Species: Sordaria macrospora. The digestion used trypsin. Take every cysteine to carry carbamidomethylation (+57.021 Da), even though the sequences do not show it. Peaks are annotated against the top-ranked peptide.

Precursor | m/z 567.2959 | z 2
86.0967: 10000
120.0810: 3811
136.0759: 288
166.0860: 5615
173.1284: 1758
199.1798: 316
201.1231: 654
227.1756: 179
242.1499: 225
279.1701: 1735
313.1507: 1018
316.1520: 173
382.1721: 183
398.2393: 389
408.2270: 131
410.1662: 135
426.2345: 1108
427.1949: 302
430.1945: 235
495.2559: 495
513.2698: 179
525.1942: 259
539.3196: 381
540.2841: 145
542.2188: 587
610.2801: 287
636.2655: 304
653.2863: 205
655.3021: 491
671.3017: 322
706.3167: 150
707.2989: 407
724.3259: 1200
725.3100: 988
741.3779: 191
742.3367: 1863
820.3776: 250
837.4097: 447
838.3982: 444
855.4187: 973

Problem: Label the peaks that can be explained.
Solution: 166.0860 = y1, 279.1701 = y2, 201.1231 = b2, 316.1520 = b3, 430.1945 = b4, 671.3017 = b7, 742.3367 = b8, 855.4187 = b9, 653.2863 = b7-H2O, 724.3259 = b8-H2O, 725.3100 = b8-NH3, 837.4097 = b9-H2O, 838.3982 = b9-NH3, 173.1284 = a2, 199.1798 = internal II-CO, 227.1756 = internal II, 242.1499 = internal GAI, 313.1507 = internal PSGA, 426.2345 = internal PSGAI, 539.3196 = internal PSGAII, 86.0967 = immonium L/I, 120.0810 = immonium F

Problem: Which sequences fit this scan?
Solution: SIDNPSGAIIF - 99%

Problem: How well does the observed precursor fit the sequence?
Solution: Computed m/z 567.2955, giving +0.7 ppm error.

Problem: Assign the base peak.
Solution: m/z 86.0967 is due to immonium L/I, that is, the immonium ion of leucine or isoleucine.

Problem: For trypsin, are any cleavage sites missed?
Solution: No.